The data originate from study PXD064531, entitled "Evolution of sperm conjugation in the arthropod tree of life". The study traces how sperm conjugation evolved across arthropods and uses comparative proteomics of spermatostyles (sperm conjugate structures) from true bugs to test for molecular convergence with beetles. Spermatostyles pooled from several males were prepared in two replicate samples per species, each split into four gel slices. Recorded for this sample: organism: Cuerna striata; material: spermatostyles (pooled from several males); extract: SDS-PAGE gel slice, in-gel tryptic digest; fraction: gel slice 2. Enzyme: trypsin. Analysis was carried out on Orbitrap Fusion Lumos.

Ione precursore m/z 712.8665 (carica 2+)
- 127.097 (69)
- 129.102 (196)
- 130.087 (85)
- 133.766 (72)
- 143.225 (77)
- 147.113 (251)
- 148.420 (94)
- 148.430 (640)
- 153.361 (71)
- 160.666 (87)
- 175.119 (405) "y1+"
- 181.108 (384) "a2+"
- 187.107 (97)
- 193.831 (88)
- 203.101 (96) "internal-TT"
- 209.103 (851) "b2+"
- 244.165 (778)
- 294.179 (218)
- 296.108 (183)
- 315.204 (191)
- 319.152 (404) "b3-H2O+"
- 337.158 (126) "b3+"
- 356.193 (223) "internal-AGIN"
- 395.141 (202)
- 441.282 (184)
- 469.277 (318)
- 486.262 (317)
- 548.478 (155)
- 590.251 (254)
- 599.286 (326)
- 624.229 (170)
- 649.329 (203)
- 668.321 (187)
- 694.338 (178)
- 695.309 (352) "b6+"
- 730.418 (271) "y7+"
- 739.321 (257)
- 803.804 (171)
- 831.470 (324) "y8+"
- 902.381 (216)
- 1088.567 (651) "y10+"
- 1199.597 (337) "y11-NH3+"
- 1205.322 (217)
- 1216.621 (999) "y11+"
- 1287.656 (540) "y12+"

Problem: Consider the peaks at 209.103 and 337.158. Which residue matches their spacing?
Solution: It works out to 128.055, which fits glutamine (Q) (residue mass 128.059).

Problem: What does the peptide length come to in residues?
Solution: 13 residues in total.

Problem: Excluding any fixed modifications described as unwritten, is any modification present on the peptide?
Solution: Nope.

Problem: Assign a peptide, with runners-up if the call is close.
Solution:
  HAQQETTAGINVR (confident, 99%)

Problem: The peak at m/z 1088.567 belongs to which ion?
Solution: mz=1088.567; ion=y10+; description=the last 10 residues (QETTAGINVR), charge 1+

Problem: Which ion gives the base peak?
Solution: You are looking at y11+ at m/z 1216.621, which corresponds to the last 11 residues (QQETTAGINVR), charge 1+.

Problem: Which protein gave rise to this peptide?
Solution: T-complex protein 1 subunit delta (g.27266, A0A1B6EX07, Cuerna arida), residues 477 to 489.